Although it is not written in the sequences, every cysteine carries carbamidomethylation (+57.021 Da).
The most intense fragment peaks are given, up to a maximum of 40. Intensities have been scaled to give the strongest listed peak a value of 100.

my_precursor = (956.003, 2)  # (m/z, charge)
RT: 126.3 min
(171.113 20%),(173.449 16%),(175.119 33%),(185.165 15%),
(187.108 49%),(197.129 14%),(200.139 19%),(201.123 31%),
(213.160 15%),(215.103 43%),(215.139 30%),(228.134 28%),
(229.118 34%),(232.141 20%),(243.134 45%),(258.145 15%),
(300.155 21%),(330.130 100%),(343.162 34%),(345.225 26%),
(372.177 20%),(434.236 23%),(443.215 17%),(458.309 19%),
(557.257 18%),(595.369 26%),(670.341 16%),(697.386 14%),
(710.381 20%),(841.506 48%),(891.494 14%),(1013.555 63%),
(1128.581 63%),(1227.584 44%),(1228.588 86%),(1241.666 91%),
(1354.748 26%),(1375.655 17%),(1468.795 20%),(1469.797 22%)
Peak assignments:
175.119: y1
232.141: y2
345.225: y3
458.309: y4
595.369: y5
841.506: y7
1013.555: y9
1128.581: y10
1241.666: y11
1354.748: y12
1468.795: y13
215.103: b2
330.130: b3
443.215: b4
557.257: b5
670.341: b6
187.108: a2
171.113: int IG
200.139: int LN-CO
201.123: int DL-CO
228.134: int LN
229.118: int DL
343.162: int DLN
1469.797: y13+i
Peptide: DVDLNILDGDFVHIIGR
Estimated probability: 99%
Elemental formula: C85H135N23O27
Calculated mass: 1909.9898 Da
Bonds covered: 13 of 16
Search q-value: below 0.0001
Protein match: ABC transporter, ATP-binding protein (HMPREF0397_0843, D5RCA8)
Species: Fusobacterium nucleatum
Order not shown by the fragments: D1-V2, G9-D10, F11-V12

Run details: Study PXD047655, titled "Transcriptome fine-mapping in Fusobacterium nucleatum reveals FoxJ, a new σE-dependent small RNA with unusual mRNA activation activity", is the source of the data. This sample is of Fusobacterium nucleatum subsp. nucleatum ATCC 23726 origin. Digest: trypsin. Which instrument and fragmentation? Orbitrap Fusion and HCD.